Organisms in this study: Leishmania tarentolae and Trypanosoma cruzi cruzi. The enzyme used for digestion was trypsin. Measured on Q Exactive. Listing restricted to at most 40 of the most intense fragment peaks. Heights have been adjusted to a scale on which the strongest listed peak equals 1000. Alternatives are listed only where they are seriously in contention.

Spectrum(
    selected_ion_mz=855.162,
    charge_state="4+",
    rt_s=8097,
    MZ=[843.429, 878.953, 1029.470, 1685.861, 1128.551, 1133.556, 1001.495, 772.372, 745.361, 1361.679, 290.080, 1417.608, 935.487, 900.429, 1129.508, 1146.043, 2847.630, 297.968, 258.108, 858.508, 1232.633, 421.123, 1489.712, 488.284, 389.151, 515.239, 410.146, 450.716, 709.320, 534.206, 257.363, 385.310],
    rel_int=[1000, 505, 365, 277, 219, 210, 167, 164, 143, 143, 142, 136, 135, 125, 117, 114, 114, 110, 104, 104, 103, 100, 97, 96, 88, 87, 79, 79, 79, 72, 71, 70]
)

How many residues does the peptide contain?
Residues: 29.

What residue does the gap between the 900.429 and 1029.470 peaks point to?
The peaks are 129.041 apart, matching glutamate (E) with residue mass 129.043.

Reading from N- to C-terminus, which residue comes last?
Arginine, written R.

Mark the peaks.
488.284 (y4), 858.508 (y7 +EKI), 1133.556 (y9 +C[Carbamidomethyl]D), 1232.633 (y10 +V), 1361.679 (y11 +E), 1489.712 (y12 +Q), 745.361 (y12(2+)), 1685.861 (y14 +PV), 843.429 (y14(2+)), 878.953 (y15(2+) +A), 935.487 (y16(2+) +L), 772.372 (b7), 900.429 (b8 +Q), 450.716 (b8(2+)), 1029.470 (b9 +E), 515.239 (b9(2+)), 1128.551 (b10 +V), 1417.608 (b12 +C[Carbamidomethyl]E), 709.320 (b12(2+)), 258.108 (int. QE), 290.080 (int. C[Carbamidomethyl]E), 389.151 (int. EVC[Carbamidomethyl]), 421.123 (int. C[Carbamidomethyl]EM), 534.206 (int. C[Carbamidomethyl]EML)

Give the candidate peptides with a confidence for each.
ARGVDSWQEVC[Carbamidomethyl]EMLAPVQEVC[Carbamidomethyl]DEKIEALR
Match probability: 0.99